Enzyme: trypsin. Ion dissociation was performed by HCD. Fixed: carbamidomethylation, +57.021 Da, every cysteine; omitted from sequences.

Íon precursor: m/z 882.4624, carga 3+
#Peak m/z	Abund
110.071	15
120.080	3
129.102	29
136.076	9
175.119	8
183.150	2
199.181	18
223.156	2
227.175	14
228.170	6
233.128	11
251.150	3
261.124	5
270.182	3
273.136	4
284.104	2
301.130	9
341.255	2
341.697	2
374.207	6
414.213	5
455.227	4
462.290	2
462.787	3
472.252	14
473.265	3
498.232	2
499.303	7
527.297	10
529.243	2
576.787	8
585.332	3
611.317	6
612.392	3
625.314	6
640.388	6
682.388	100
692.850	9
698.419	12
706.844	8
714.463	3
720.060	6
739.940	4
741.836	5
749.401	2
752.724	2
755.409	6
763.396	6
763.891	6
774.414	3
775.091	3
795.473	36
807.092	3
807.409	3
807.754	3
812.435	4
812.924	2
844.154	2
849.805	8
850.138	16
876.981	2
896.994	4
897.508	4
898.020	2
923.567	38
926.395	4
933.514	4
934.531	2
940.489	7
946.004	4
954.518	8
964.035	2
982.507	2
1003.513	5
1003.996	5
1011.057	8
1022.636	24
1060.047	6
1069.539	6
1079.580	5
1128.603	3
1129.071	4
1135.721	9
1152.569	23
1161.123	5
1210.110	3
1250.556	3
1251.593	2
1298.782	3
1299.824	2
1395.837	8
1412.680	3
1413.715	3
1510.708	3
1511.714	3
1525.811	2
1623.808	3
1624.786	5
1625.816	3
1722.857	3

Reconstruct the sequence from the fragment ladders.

Since the precursor at m/z 882.4624 has charge 3+, its neutral mass is 2644.365 Da.

y ladder from the C-terminus, baseline water + proton = 19.018:
y1 175.119: +156.101 = R
y(n) 472.252: +297.133 = an unassigned stretch
y(n) 585.332: +113.080 = L/I
y(n) 682.388: +97.056 = P
y(n) 795.473: +113.085 = L/I
y(n) 923.567: +128.094 = K
y(n) 1022.636: +99.069 = V
y(n) 1135.721: +113.085 = L/I
y(n) 1298.782: +163.061 = Y
y(n) 1395.837: +97.055 = P
MH+ minus the last y ion: 1249.54 = an unassigned stretch

For the b series, read from the N-terminus and start from a proton (1.007):
b2 227.175: +226.168 = tentatively L/I + L/I
b4 527.297: +300.122 = a gap consistent with H + Y, or N + W
b5 640.388: +113.091 = L/I
b6 755.409: +115.021 = D
b7 812.435: +57.026 = G
b8 940.489: +128.054 = Q
b9 1069.539: +129.050 = E
b10 1250.556: +181.017 = T(+79.97)

From these steps alone: <gap 226.168><gap 300.122>LDGQET[Phospho]PYLVKLPL<gap 297.133>R. Any L could be I.

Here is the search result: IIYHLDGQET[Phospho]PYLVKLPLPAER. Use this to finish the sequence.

- II: calculated 226.168, observed 226.168
- YH: calculated 300.122, observed 300.122
- PAE: calculated 297.132, observed 297.133
Its calculated mass is 2644.367 Da, and the precursor gives 2644.365.

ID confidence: 99%
Marked peaks: 682.388 [y(6)], 923.567 [y(8)], 795.473 [y(7)], 1022.636 [y(9)], 1152.569 [b(10)-H3PO4], 199.181 [a(2)], 850.138 [prec-H3PO4+++ isotope], 110.071 [imm H], 472.252 [y(4)], 227.175 [b(2)], 698.419 [y(12)++], 233.128 [int(PY-CO)], 527.297 [b(4)], 1135.721 [y(10)], 136.076 [imm Y], 301.130 [int(YH)], 1011.057 [y(18)-H3PO4++], 849.805 [prec-H3PO4+++], 175.119 [y(1)], 954.518 [y(17)-H3PO4++], 576.787 [b(10)-H3PO4++], 1395.837 [y(12)], 706.844 [b(12)-H3PO4++], 499.303 [a(4)], 940.489 [b(8)], 640.388 [b(5)], 228.170 [int(VK)], 625.314 [b(11)-H3PO4++], 1060.047 [y(18)++], 1069.539 [b(9)], 755.409 [b(6)], 374.207 [int(PYL)], 763.396 [b(13)-H3PO4++], 1161.123 [y(20)-H3PO4++], 414.213 [int(IYH)], 261.124 [int(PY)], 1003.513 [y(17)++], 1079.580 [y(19)-H3PO4++], 933.514 [b(16)-H3PO4++], 273.136 [int(YH-CO)], 739.940 [y(13)-H3PO4++], 455.227 [y(4)-NH3], 812.435 [b(7)], 896.994 [y(16)-H3PO4++], 1210.110 [y(20)++], 1412.680 [b(12)-H3PO4], 1250.556 [b(10)], 585.332 [y(5)], 1298.782 [y(11)], 251.150 [int(HL)], 612.392 [a(5)], 462.290 [y(8)++], 341.255 [int(LVK)], 812.924 [b(14)-H3PO4++], 529.243 [int(YHLD)], 341.697 [y(6)++], 223.156 [int(HL-CO)], 752.724 [y(19)+++], 876.981 [b(15)-H3PO4++], 982.507 [b(16)++]